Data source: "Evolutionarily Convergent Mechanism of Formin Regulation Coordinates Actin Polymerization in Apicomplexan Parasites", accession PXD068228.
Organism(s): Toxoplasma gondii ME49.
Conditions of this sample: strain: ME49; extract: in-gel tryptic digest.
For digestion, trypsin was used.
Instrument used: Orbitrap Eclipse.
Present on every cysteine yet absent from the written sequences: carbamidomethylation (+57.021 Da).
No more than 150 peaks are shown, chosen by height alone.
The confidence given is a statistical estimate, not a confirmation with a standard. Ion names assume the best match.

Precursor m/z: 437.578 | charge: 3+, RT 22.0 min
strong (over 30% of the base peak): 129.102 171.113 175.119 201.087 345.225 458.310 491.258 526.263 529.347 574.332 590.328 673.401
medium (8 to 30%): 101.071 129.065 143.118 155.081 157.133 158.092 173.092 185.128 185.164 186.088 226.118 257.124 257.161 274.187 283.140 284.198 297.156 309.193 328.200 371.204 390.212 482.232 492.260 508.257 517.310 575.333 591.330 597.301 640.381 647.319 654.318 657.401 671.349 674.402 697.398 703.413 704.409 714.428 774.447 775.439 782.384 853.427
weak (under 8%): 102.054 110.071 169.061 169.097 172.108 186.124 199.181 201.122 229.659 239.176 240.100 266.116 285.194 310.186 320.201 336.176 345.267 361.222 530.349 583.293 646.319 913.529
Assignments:
y1 175.119
y2 274.187
y3 345.225
y4 458.310
y4++ 229.659
y5 529.347
y6 657.401
y7 714.428
y10 913.529
b6 526.263
b7 597.301
b8 654.318
b9 782.384
b10 853.427
y1-NH3 158.092
y2-NH3 257.161
y3-NH3 328.200
y6-NH3 640.381
y7-NH3 697.398
b3-H2O 283.140
b6-H2O 508.257
int GA 129.065
int AV-CO 143.118
int PG 155.081
int AL-CO 157.133
int AV 171.113
int AL 185.128
int GQ 186.088
int GK 186.124
int PGA 226.118
int AGQ 257.124
int LAV 284.198
int PGAA 297.156
imm(Q) 101.071
y5 isotope 530.349
Best hit: DGKPGAAGQALAVR (99%)
Modifications: none; Formula: C55H95N19O18; Cleavages seen: 9 of 13; Species: Toxoplasma gondii
Probable second peptide in the scan: AEVGGVSVR/2 at m/z 437.24, with b2 201.087, y3 361.222, y5 517.310, y6 574.332, y7 673.401